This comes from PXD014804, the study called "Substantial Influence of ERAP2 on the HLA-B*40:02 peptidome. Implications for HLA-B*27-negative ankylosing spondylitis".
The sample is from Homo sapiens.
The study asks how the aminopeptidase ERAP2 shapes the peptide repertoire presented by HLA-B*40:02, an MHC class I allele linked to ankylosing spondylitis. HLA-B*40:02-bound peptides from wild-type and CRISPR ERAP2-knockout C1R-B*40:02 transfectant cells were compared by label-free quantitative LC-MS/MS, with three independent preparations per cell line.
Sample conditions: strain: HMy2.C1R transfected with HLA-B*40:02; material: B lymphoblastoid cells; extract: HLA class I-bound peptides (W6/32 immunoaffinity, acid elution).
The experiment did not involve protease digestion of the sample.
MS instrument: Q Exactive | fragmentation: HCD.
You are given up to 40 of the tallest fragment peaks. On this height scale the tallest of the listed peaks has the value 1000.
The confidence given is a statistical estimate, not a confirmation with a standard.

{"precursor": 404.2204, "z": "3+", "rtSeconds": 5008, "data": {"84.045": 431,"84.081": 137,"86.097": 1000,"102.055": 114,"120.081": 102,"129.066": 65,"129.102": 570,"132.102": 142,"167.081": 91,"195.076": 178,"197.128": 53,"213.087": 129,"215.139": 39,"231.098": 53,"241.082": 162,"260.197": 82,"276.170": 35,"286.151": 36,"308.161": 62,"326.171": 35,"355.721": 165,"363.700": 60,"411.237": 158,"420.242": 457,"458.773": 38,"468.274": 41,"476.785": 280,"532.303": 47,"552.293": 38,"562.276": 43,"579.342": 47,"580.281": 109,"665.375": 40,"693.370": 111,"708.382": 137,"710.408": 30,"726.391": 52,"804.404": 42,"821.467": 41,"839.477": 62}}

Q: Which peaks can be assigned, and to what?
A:
y1	132.10
y2	260.20
y5^2	355.72
y6	839.48
y6^2	420.24
y7^2	476.79
y6-18	821.47
y6-18^2	411.24
y7-17^2	468.27
y8-18^2	532.30
b2-18	241.08
a1	102.06
a2	231.10
internal-FK	276.17
internal-ER	286.15
internal-RFFK	579.34
imm. E-18	84.05
imm. K-17	84.08
imm. L/I	86.10
imm. F	120.08

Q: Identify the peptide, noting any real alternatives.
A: EEIERFFKL
Estimated probability: 0.99

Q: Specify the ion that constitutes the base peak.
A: The peak at m/z 86.097 is the ion imm. L/I, which here means the immonium ion of leucine or isoleucine.

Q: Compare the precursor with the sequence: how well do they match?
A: Calculated m/z 404.2204 implies an error of 0.0 ppm.

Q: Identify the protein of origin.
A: Nuclear pore complex protein Nup155 (NUP155, O75694), residues 533 to 541.

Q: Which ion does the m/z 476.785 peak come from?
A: Peak at m/z 476.785, assigned y7^2: the last 7 residues (IERFFKL), charge 2+.